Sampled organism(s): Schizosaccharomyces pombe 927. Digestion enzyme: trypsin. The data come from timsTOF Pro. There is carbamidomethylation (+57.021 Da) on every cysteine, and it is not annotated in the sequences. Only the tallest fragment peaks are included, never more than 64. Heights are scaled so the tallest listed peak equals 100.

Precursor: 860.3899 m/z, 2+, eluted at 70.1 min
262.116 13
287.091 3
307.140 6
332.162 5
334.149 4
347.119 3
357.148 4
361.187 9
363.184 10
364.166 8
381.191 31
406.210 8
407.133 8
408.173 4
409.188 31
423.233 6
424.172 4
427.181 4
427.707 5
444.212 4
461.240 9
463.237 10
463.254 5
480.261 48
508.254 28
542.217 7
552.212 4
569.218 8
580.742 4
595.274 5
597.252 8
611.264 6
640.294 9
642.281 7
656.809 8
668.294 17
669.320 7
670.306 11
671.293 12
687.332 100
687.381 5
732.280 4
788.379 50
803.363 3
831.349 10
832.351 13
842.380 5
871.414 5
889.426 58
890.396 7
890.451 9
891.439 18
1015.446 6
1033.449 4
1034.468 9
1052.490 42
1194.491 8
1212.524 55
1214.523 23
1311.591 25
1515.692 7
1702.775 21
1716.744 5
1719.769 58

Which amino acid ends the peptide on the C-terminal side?
Lysine, K.

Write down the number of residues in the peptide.
Residues: 15.

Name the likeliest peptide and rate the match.
GFGFVCYTTPEEANK (0.99)

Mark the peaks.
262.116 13 b3
287.091 3 ?
307.140 6 ?
332.162 5 ?
334.149 4 ?
347.119 3 ?
357.148 4 ?
361.187 9 ?
363.184 10 ?
364.166 8 ?
381.191 31 a4
406.210 8 ?
407.133 8 ?
408.173 4 ?
409.188 31 b4
423.233 6 ?
424.172 4 ?
427.181 4 int(PEEA)
427.707 5 ?
444.212 4 y4-NH3
461.240 9 y4
463.237 10 ?
463.254 5 ?
480.261 48 a5
508.254 28 b5
542.217 7 ?
552.212 4 ?
569.218 8 ?
580.742 4 ?
595.274 5 ?
597.252 8 ?
611.264 6 ?
640.294 9 a6
642.281 7 ?
656.809 8 ?
668.294 17 b6
669.320 7 y6-H2O
670.306 11 y6-NH3
671.293 12 ?
687.332 100 y6
687.381 5 ?
732.280 4 ?
788.379 50 y7
803.363 3 ?
831.349 10 b7
832.351 13 ?
842.380 5 ?
871.414 5 y8-H2O
889.426 58 y8
890.396 7 ?
890.451 9 ?
891.439 18 ?
1015.446 6 b9-H2O
1033.449 4 b9
1034.468 9 ?
1052.490 42 y9
1194.491 8 ?
1212.524 55 y10
1214.523 23 ?
1311.591 25 y11
1515.692 7 y13
1702.775 21 ?
1716.744 5 ?
1719.769 58 p

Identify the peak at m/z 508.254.
The identity of the m/z 508.254 peak is b5: the first 5 residues (GFGFV), charge 1+.

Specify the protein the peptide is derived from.
Polyadenylate-binding protein, cytoplasmic and nuclear (pab1, P31209), residues 405 to 419.

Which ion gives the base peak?
m/z 687.332 is labelled y6, which refers to the last 6 residues (PEEANK), charge 1+.